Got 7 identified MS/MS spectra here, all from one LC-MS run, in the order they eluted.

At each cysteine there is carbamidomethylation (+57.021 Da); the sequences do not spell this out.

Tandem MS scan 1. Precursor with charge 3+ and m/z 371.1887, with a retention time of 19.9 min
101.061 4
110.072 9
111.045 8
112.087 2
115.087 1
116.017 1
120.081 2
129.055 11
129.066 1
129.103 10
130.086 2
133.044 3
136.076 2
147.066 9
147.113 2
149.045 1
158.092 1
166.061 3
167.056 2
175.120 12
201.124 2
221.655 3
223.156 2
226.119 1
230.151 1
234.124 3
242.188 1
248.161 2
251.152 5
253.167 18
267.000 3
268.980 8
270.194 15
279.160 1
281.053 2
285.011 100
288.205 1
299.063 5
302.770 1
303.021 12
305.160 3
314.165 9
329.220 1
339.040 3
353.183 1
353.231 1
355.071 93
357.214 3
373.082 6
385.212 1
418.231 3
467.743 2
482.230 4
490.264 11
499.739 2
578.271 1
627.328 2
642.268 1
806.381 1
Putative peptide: LKDICSM(ox)TK
Est. probability: 90%
What each peak is: [(129.10, "y1-H2O"), (130.09, "y1-NH3"), (133.04, "imm(C(cam))"), (147.11, "y1"), (230.15, "y2-H2O"), (242.19, "b2"), (248.16, "y2"), (329.22, "a3"), (357.21, "b3"), (418.23, "y4-CH4SO"), (482.23, "y4"), (499.74, "y8(2+)"), (642.27, "y5")]

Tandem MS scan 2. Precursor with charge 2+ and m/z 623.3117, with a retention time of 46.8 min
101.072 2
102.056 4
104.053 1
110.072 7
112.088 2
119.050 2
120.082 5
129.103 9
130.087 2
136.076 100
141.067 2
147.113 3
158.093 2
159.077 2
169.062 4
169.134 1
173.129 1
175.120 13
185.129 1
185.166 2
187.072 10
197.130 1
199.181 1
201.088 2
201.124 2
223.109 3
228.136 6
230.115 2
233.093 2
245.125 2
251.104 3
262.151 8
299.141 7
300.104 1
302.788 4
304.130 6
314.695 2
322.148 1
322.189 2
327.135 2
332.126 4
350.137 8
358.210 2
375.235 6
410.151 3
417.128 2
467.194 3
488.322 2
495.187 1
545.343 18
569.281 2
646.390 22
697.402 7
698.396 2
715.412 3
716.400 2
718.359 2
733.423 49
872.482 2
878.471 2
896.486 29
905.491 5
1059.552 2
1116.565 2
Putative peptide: EGYYSTGLLSR
Est. probability: 99%
What each peak is: [(102.06, "a1"), (112.09, "imm(R-NH3)"), (136.08, "imm(Y)"), (158.09, "y1-NH3"), (159.08, "a2"), (169.06, "b2-H2O"), (173.13, "internal LS-CO"), (175.12, "y1"), (187.07, "b2"), (201.12, "internal LS"), (223.11, "internal YS-CO"), (233.09, "internal YS-H2O"), (245.13, "y2-NH3"), (251.10, "internal YS"), (262.15, "y2"), (299.14, "internal YY-CO"), (314.70, "y6-H2O(2+)"), (327.14, "internal YY"), (332.13, "b3-H2O"), (350.14, "b3"), (358.21, "y3-NH3"), (375.24, "y3"), (488.32, "y4"), (495.19, "b4-H2O"), (545.34, "y5"), (646.39, "y6"), (715.41, "y7-H2O"), (716.40, "y7-NH3"), (733.42, "y7"), (878.47, "y8-H2O"), (896.49, "y8"), (1059.55, "y9"), (1116.57, "y10")]

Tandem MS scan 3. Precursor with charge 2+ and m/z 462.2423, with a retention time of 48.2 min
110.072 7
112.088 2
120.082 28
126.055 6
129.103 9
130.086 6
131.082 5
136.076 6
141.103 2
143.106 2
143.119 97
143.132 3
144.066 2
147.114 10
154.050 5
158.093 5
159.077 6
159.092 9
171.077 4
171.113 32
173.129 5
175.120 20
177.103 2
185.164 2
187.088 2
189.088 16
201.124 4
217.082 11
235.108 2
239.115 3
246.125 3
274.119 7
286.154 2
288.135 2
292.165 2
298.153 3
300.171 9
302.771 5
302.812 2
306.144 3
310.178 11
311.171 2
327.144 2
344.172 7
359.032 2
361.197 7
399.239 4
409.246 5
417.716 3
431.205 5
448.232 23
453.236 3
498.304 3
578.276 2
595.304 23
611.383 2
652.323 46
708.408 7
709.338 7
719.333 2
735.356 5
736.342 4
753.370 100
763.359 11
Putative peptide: AVTGFSWR
Est. probability: 99%
What each peak is: [(112.09, "imm(R-NH3)"), (120.08, "imm(F)"), (131.08, "internal TG-CO"), (143.12, "a2"), (158.09, "y1-NH3"), (159.08, "internal TG"), (159.09, "imm(W)"), (171.11, "b2"), (173.13, "internal VT-CO"), (175.12, "y1"), (201.12, "internal VT"), (235.11, "internal FS"), (246.13, "internal SW-CO"), (274.12, "internal SW"), (288.14, "internal TGF-H2O"), (298.15, "y4(2+)"), (306.14, "internal TGF"), (311.17, "b4-H2O"), (344.17, "y2-NH3"), (361.20, "y2"), (417.72, "y7-H2O(2+)"), (431.21, "y3-NH3"), (448.23, "y3"), (453.24, "precursor-H2O(2+)"), (578.28, "y4-NH3"), (595.30, "y4"), (652.32, "y5"), (735.36, "y6-H2O"), (736.34, "y6-NH3"), (753.37, "y6")]

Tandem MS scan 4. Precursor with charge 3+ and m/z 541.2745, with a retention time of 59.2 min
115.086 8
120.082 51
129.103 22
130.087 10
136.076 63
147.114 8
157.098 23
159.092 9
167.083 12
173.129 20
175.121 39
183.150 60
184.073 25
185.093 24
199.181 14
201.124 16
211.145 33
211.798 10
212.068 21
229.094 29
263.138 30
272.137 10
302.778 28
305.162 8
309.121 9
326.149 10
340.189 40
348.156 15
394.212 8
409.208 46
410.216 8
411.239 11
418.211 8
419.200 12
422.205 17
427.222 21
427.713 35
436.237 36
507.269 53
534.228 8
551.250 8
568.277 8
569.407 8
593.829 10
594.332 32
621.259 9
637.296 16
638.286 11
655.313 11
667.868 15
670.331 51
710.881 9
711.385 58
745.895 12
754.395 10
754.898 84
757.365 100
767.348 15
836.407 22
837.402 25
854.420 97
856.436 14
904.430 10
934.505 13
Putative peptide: NNPIESIPSYAFNR
Est. probability: 99%
What each peak is: [(120.08, "imm(F)"), (136.08, "imm(Y)"), (157.10, "internal PS-CO"), (167.08, "internal PS-H2O"), (173.13, "internal SI-CO"), (175.12, "y1"), (183.15, "internal PI-CO"), (185.09, "internal PS"), (201.12, "internal SI"), (211.15, "internal PI"), (212.07, "b2-NH3"), (229.09, "b2"), (272.14, "y2-NH3"), (309.12, "b3-NH3"), (326.15, "b3"), (340.19, "internal PIE"), (348.16, "internal PSY"), (419.20, "y3-NH3"), (422.21, "b4-NH3"), (427.22, "internal PIES"), (427.71, "y7(2+)"), (436.24, "y3"), (507.27, "y4"), (551.25, "b5-NH3"), (568.28, "b5"), (637.30, "b6-H2O"), (638.29, "b6-NH3"), (655.31, "b6"), (670.33, "y5"), (754.40, "y13(2+)"), (757.37, "y6"), (836.41, "y7-H2O"), (837.40, "y7-NH3"), (854.42, "y7")]

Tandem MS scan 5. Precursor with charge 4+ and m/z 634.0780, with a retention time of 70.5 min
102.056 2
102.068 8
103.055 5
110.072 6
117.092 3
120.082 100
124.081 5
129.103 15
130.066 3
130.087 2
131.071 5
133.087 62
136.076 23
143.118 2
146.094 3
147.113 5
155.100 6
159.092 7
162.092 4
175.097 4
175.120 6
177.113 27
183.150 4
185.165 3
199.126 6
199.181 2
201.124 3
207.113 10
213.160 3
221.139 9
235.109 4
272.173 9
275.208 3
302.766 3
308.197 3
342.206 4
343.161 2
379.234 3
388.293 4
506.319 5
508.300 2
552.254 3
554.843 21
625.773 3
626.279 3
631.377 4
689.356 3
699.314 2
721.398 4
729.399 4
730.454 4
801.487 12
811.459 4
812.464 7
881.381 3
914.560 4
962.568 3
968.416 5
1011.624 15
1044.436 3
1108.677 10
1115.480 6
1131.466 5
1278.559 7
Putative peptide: FSEAEHWLDYFPPLAVQDLKK
Est. probability: 99%
What each peak is: [(102.06, "imm(E)"), (110.07, "imm(H)"), (120.08, "imm(F)"), (129.10, "y1-H2O"), (130.09, "y1-NH3"), (136.08, "imm(Y)"), (147.11, "y1"), (159.09, "imm(W)"), (207.11, "a2"), (235.11, "b2"), (275.21, "y2"), (308.20, "internal PPL"), (343.16, "internal VQD"), (379.23, "internal PPLA"), (388.29, "y3"), (506.32, "y9(2+)"), (554.84, "y10(2+)"), (631.38, "y5"), (730.45, "y6"), (801.49, "y7"), (914.56, "y8"), (1011.62, "y9"), (1108.68, "y10"), (1115.48, "b9"), (1278.56, "b10")]

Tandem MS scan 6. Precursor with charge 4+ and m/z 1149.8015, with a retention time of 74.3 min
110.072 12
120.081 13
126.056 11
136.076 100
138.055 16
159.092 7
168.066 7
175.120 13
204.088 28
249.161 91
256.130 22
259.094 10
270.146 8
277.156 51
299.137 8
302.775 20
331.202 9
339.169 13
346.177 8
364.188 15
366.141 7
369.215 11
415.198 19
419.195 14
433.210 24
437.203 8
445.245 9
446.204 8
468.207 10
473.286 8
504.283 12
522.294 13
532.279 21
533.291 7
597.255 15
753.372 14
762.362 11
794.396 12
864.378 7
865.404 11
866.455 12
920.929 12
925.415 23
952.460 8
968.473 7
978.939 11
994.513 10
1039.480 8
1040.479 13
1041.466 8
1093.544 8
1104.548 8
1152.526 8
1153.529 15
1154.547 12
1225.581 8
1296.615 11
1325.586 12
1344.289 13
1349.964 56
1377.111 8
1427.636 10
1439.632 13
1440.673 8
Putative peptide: YLSSVPSNFIGHLQSLTFNGMAYIDLCKNGDIDYCELNAR
Est. probability: 90%
What each peak is: [(110.07, "imm(H)"), (120.08, "imm(F)"), (136.08, "imm(Y)"), (175.12, "y1"), (249.16, "a2"), (277.16, "b2"), (299.14, "internal PSN"), (346.18, "b3-H2O"), (364.19, "b3"), (415.20, "internal KNGD"), (433.21, "b4-H2O"), (446.20, "internal PSNF"), (473.29, "y4"), (532.28, "b5-H2O"), (762.36, "y6"), (864.38, "y14(2+)"), (920.93, "y15(2+)"), (925.42, "y7"), (1153.53, "y9"), (1325.59, "y11"), (1439.63, "y12"), (1440.67, "y38(3+)")]

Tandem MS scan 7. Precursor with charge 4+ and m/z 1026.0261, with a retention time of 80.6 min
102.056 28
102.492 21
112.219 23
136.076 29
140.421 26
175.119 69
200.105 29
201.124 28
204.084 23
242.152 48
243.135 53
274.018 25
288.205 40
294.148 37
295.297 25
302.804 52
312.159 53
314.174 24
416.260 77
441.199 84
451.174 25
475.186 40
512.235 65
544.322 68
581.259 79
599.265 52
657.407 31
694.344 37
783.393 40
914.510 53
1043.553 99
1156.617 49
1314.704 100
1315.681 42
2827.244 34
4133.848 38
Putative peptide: (pyro)-QSLEASLAETEGRYCVQLSQIQAQISALEEQLQQIR
Est. probability: 90%
What each peak is: [(102.06, "imm(E)"), (136.08, "imm(Y)"), (175.12, "y1"), (200.11, "internal QA"), (201.12, "internal SL"), (242.15, "internal QL"), (243.14, "internal LE"), (288.21, "y2"), (294.15, "b3-H2O"), (312.16, "b3"), (314.17, "internal LEA"), (416.26, "y3"), (441.20, "b4"), (512.24, "b5"), (544.32, "y4"), (581.26, "b6-H2O"), (599.27, "b6"), (657.41, "y5"), (694.34, "b7-H2O"), (783.39, "b8"), (914.51, "y7"), (1043.55, "y8"), (1156.62, "y9"), (1314.70, "y11")]

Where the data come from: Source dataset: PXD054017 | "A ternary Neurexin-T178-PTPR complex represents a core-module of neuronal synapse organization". The study's record names Mus musculus and Rattus norvegicus. Proteolytic enzyme: trypsin. Fragmentation type: HCD.